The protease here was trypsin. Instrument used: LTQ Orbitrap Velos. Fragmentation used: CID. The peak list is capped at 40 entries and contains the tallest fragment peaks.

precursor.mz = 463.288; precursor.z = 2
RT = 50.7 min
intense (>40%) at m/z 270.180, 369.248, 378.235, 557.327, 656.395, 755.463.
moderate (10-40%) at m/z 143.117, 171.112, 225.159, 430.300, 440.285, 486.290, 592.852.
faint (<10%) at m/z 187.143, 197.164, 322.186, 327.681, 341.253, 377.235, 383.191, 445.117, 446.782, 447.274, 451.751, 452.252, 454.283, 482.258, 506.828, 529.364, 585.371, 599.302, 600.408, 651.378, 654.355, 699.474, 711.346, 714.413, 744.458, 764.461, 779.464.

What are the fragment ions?
y7 2+ at 378.235 | y6 at 656.395 | y5 at 557.327 | y7 at 755.463 | b4 at 369.248 | b3 at 270.180 | y4 at 486.290 | b5 at 440.285 | a2 at 143.117 | b2 at 171.112 | a4 at 341.253 | p-H2O 2+ at 454.283 | b8 at 779.464

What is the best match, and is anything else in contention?
#1 GIVVAPIEK (prob. 0.99)

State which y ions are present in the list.
y4, y5, y6 and y7.